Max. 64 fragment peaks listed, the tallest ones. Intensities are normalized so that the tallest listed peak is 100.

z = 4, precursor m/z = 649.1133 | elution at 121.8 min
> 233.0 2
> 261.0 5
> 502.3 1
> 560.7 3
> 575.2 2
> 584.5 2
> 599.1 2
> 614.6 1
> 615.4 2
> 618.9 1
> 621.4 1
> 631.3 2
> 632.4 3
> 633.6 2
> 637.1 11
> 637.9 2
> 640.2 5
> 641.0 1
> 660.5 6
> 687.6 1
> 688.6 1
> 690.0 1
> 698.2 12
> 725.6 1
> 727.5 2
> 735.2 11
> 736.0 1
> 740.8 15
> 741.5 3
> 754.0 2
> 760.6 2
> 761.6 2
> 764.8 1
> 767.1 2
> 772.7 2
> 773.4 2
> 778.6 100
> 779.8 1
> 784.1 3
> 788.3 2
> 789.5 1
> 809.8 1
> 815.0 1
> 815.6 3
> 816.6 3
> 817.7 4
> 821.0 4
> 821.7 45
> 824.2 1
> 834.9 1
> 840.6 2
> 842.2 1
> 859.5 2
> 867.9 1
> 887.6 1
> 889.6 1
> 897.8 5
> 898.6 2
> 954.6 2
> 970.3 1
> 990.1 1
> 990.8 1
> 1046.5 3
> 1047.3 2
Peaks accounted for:
575.2	y5
784.1	y14²⁺
840.6	y15²⁺ +L
560.7	y15³⁺
897.8	y16²⁺ +D
954.6	y17²⁺ +I
637.1	y17³⁺
660.5	y18³⁺ +A
1046.5	y19²⁺ +L
698.2	y19³⁺
740.8	y20³⁺ +Q
778.6	y21³⁺ +L
821.7	y22³⁺ +E
261.0	b2 +ME
233.0	a2
735.2	y20-NH3³⁺ or y20-H2O³⁺
Likeliest peptide: MELQLAIDLLNK(+8)EDAAELANK(+8)VK(+8) - almost certain, 99%
Modified residues: a heavy SILAC label on K12, a heavy SILAC label on K21 and a heavy SILAC label on K23
Elemental formula: C94[13C]18H193N23[15N]6O37S
Theoretical neutral mass: 2592.4259 Da
Share of listed intensity explained: 73%
Cleavages seen: 10 of 22
Protein match: 3-hexulose-6-phosphate synthase (SAV0570, Q99W39)
Position in protein: 1-23
Organism: Staphylococcus aureus
Residues the ladder does not order: L10-L18, A19-K23

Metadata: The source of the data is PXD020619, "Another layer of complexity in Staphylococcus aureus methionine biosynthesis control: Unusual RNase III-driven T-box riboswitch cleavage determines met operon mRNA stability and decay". Organism: Staphylococcus aureus subsp. aureus str. Newman. The digest was prepared with trypsin. Fragmentation technique: CID. MS2 resolution: low (0.5 m/z tolerance).